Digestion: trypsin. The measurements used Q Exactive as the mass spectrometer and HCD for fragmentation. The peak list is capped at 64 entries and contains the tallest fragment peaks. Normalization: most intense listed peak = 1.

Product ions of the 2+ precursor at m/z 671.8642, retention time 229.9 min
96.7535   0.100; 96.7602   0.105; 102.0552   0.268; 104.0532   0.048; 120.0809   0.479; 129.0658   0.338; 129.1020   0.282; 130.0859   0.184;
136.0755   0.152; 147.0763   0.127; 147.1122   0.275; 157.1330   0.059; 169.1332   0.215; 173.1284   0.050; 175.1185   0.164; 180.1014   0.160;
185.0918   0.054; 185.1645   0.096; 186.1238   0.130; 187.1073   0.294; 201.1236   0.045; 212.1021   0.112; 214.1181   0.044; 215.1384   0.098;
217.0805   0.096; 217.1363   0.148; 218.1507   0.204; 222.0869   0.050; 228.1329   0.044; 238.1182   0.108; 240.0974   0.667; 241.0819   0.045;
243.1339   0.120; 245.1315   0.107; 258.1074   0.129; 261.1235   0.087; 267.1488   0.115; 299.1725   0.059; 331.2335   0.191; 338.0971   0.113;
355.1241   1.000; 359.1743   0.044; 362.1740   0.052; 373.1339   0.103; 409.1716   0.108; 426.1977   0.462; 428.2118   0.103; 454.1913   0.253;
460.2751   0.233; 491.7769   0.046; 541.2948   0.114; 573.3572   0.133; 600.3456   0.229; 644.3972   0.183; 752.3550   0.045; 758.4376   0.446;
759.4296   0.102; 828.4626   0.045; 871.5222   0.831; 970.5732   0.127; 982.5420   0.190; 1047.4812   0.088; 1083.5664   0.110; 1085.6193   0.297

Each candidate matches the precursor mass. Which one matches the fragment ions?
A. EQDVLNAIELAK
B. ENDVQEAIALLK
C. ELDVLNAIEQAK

The answer is EQDVLNAIELAK, option A. Compare the matched b and y ions: 11 for A, 1 for B and 3 for C.

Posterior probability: 0.99
Fragment matches: {"102.06": "a1", "129.10": "y1-H2O", "130.09": "y1-NH3", "147.11": "y1", "201.12": "y2-NH3", "215.14": "IE-CO internal", "218.15": "y2", "228.13": "LN internal", "240.10": "b2-H2O", "241.08": "b2-NH3", "243.13": "IE internal", "258.11": "b2", "299.17": "LNA internal", "331.23": "y3", "355.12": "b3-H2O", "373.13": "b3", "428.21": "NAIE internal", "454.19": "b4-H2O", "460.28": "y4", "573.36": "y5", "644.40": "y6", "752.36": "b7-H2O", "758.44": "y7", "871.52": "y8", "1085.62": "y10"}